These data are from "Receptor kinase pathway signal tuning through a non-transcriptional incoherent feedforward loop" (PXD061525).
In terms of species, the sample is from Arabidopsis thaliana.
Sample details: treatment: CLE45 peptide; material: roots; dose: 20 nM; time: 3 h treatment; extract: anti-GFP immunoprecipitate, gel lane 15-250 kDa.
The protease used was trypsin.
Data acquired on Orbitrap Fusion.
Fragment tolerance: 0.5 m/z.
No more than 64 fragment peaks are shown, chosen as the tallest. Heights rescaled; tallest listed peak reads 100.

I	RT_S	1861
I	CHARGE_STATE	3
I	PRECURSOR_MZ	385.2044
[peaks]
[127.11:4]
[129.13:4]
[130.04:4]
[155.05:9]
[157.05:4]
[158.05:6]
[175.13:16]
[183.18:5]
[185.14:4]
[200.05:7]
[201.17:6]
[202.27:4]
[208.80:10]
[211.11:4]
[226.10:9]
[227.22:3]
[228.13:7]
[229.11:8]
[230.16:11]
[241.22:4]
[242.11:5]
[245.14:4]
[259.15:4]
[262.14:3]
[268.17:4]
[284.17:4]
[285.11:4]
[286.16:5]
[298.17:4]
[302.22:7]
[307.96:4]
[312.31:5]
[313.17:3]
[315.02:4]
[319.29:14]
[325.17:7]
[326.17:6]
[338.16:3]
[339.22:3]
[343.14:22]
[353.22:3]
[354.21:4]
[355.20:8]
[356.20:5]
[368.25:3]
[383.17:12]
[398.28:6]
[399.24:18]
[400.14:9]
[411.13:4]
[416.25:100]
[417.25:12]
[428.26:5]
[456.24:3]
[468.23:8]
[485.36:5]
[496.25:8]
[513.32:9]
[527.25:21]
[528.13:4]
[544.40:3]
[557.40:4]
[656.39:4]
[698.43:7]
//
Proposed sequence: LDNLGPQPGSR
Confidence in the match: secure
PTMs: none; Intensity explained: 53%; Cleavages seen: 9 of 10; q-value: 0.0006; Protein's organism: Arabidopsis thaliana; Observed mass: 1152.591 Da; Stretches of unproven order: L1-D2
Peaks accounted for: {"y1": 175.13, "y4^2": 208.80, "b2-H2O": 211.11, "b2": 229.11, "y2": 262.14, "y3": 319.29, "b3-H2O": 325.17, "b3": 343.14, "y4-NH3": 399.24, "y4": 416.25, "y4+i": 417.25, "b4": 456.24, "b5-NH3": 496.25, "b5": 513.32, "y5-NH3": 527.25, "y5-NH3+i": 528.13, "y5": 544.40, "y7": 698.43}